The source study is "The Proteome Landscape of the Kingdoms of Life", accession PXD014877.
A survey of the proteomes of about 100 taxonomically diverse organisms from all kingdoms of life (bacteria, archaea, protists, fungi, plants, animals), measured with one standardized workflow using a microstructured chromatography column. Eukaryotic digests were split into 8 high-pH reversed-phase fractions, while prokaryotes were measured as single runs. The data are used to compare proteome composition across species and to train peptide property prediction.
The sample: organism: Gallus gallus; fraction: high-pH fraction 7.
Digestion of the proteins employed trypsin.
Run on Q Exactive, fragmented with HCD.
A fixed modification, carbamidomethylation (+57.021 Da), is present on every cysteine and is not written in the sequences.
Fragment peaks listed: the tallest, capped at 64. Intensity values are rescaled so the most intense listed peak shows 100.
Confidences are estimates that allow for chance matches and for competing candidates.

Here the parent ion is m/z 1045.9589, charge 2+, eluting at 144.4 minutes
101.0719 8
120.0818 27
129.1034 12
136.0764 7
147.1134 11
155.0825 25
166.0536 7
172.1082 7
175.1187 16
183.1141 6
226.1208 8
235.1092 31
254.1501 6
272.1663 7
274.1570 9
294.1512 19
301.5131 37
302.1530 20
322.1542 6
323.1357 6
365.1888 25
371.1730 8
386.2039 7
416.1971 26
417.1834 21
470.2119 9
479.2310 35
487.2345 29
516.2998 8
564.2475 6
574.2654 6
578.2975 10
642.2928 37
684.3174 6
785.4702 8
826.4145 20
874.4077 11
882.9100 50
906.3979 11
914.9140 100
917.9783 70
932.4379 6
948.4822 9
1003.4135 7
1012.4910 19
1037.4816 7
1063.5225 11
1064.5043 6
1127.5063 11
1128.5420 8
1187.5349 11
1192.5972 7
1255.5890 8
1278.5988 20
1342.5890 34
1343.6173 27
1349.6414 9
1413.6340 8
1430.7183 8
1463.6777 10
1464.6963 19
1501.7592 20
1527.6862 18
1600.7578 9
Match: DFPGFNASQDADALYNAM[+15.9949]K
Confidence: 99%
Modifications: oxidation on M18
Monoisotopic mass: 2089.9051 Da
Share of listed intensity explained: 58%
Neutral mass: 2089.903 Da
Annotated peaks:
914.9140	y17^2
642.2928	y5
479.2310	y4
1342.5890	y12
235.1092	a2
487.2345	internal PGFNA
120.0818	imm F
416.1971	internal PGFN
155.0825	internal PG
365.1888	y3
417.1834	b4
826.4145	y7
1278.5988	y12-64
302.1530	internal FPG
1012.4910	y9
294.1512	y2
1527.6862	y14
129.1034	y1-18
147.1134	y1
906.3979	y17-17^2
1127.5063	y10
578.2975	y5-64
1463.6777	y14-64
1349.6414	y13-64
948.4822	y9-64
101.0719	imm Q
1413.6340	y13
136.0764	imm Y
564.2475	b5
574.2654	internal PGFNAS